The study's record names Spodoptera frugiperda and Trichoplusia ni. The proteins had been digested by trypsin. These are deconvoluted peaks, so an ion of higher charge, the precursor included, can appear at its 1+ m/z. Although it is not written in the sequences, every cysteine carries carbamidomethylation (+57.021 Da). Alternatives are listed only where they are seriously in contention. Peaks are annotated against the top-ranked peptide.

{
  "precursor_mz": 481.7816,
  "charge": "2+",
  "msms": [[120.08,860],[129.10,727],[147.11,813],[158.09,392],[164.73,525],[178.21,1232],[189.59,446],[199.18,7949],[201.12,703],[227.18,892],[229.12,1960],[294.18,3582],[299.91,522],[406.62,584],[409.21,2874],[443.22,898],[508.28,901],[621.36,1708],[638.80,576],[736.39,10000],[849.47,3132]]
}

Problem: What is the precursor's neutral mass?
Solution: Result 961.549 Da; calc: (m/z − 1.00728) × 2.

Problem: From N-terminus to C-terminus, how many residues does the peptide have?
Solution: The peptide is 8 residues long.

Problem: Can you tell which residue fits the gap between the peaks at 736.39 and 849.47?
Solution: Peak-to-peak difference 113.08; matches leucine or isoleucine (L/I), residue mass 113.08.

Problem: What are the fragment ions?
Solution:
y1 +K 147.11
y2 +F 294.18
y3 +D 409.21
y4 +V 508.28
y5 +L 621.36
y6 +D 736.39
y7 +I 849.47
b2 +II 227.18
y1-H2O 129.10
a2 199.18
internal ID-CO 201.12
internal ID 229.12
internal DLVD 443.22
Imm-F 120.08

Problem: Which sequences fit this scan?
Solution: IIDLVDFK
Posterior probability: 99%
Competing matches: none close

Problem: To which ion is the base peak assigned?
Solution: It is y6 at m/z 736.39: the last 6 residues (DLVDFK), charge 1+.